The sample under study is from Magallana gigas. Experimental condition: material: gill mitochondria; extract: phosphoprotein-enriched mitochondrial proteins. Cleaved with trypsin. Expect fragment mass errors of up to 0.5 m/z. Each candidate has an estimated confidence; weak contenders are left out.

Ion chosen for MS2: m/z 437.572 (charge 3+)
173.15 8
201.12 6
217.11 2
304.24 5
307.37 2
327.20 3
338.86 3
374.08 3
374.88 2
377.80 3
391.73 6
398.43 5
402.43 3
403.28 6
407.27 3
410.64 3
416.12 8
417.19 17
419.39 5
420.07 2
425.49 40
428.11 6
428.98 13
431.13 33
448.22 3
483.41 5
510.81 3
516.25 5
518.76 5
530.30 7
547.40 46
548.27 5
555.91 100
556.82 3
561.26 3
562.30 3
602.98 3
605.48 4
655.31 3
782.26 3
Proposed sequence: TVLHIAC(+57.02)INNR, near certain, 99%
Modified residues: carbamidomethylation on C7
Elemental formula: C55H95N19O16S
Calculated monoisotopic mass: 1309.6925 Da
Explained intensity: 43%
Cleavages seen: 6 of 10
Neutral mass: 1309.694 Da
Order not shown by the fragments: L3-H4, I5-A6, N9-R11
Annotation: 173.15 = a2 | 201.12 = b2 | 338.86 = y5(2+) | 403.28 = y3 | 431.13 = y7(2+) | 516.25 = y4 | 555.91 = y9(2+) | 605.48 = y10(2+)